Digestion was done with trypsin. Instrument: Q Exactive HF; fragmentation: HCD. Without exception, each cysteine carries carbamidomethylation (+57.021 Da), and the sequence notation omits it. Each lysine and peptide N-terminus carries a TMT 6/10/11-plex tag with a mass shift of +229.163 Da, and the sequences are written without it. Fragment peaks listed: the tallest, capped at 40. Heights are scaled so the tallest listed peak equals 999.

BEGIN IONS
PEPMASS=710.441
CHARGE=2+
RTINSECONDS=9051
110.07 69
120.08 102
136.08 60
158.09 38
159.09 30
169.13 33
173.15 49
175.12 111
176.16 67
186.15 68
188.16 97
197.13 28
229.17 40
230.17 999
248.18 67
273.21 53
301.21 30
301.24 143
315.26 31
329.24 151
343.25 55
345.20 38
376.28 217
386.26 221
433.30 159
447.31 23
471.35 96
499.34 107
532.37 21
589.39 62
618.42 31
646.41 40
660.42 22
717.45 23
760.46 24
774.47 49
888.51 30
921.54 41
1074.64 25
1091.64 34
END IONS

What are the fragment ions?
[(376.28, "y1 +K"), (433.30, "y2 +G"), (532.37, "y3 +V"), (589.39, "y4 +G"), (660.42, "y5 +A"), (717.45, "y6 +G"), (774.47, "y7 +G"), (921.54, "y8 +F"), (1091.64, "y10 +GL"), (329.24, "b1 +V"), (386.26, "b2 +G"), (499.34, "b3 +L"), (646.41, "b4 +F"), (760.46, "b6 +GG"), (888.51, "b8 +AG"), (301.24, "a1"), (471.35, "a3"), (618.42, "a4"), (120.08, "imm. F"), (230.17, "intact tag")]

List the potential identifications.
{"VGLFGGAGVGK": 0.99}

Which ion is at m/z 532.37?
The ion y3 gives the peak at m/z 532.37; it corresponds to the last 3 residues (VGK), charge 1+.

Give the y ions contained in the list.
y1, y2, y3, y4, y5, y6, y7, y8 and y10.